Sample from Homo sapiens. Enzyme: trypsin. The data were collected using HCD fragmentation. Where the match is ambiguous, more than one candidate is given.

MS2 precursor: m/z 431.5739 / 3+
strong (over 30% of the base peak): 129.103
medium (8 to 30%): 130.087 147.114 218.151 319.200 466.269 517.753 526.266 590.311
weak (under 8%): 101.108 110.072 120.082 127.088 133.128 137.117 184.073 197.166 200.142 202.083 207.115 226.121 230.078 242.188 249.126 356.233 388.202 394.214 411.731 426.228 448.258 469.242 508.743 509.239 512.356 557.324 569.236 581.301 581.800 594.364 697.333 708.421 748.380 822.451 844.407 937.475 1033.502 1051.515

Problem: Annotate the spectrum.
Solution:
y1 +K 147.114
y2 +A 218.151
y3 +T 319.200
y4 +F 466.269
y5 +K 594.364
y7 +NN 822.451
y7^2 411.731
y8 +D 937.475
y8^2 469.242
y9 +N 1051.515
y9^2 526.266
y10^2 +K 590.311
b2 +LK 242.188
b3 +N 356.233
y1-H2O 129.103
y1-NH3 130.087
y2-H2O 200.142
y4-H2O 448.258
y9-H2O 1033.502
y9-NH3^2 517.753
y10-H2O^2 581.301
y10-NH3^2 581.800
int ND-CO 202.083
int ND 230.078
int FT 249.126
imm(K) 101.108
imm(F) 120.082

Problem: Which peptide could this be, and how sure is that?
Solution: {"LKNDNNKFTAK": "near certain, 99%"}

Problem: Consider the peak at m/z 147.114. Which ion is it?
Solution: m/z 147.114 is assigned as y1, that is, the last residue (K), charge 1+.

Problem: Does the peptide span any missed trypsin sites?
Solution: 2; cleavage was missed after K2 and K7.

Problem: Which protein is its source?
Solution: AN1-type zinc finger protein 1 (ZFAND1, Q8TCF1), residues 202 to 212.

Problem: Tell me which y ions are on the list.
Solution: y1, y2, y3, y4, y5, y7, y8, y9 and y10.